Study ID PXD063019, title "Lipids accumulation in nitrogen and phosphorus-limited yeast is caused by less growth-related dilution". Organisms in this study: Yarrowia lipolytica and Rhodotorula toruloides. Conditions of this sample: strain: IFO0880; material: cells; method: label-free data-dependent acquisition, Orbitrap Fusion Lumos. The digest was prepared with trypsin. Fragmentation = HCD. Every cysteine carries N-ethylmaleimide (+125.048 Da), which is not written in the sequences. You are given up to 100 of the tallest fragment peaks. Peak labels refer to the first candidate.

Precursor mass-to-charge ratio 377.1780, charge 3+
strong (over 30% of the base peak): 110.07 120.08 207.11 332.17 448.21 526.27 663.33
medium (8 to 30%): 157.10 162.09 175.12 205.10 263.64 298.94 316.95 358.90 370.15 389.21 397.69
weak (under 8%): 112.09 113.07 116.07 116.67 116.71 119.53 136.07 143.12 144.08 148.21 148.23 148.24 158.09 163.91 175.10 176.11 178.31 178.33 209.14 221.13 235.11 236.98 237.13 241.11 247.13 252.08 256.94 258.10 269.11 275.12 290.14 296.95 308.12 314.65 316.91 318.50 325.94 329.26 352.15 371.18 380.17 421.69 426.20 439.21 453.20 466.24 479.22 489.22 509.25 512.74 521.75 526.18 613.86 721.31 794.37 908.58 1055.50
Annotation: [(175.12, "y1"), (290.14, "y2"), (389.21, "y3"), (526.27, "y4"), (263.64, "y4 2+"), (663.33, "y5"), (332.17, "y5 2+"), (794.37, "y6"), (397.69, "y6 2+"), (448.21, "y7 2+"), (521.75, "y8 2+"), (235.11, "b2"), (158.09, "y1-NH3"), (509.25, "y4-NH3"), (439.21, "y7-H2O 2+"), (512.74, "y8-H2O 2+"), (207.11, "a2"), (371.18, "precursor-H2O 3+"), (209.14, "int HV-CO"), (237.13, "int HV"), (247.13, "int HH-CO"), (269.11, "int MH"), (275.12, "int HH"), (370.15, "int TMH"), (489.22, "int HHVD"), (110.07, "imm. H"), (112.09, "imm. R-NH3"), (120.08, "imm. F")]
Top candidate: SFTMHHVDR (0.99)
Chemical formula: C48H72N16O14S | Calculated mass: 1128.5135 Da | Intensity explained: 75% | Bonds covered: 8 of 8 | Measured neutral mass: 1128.512 Da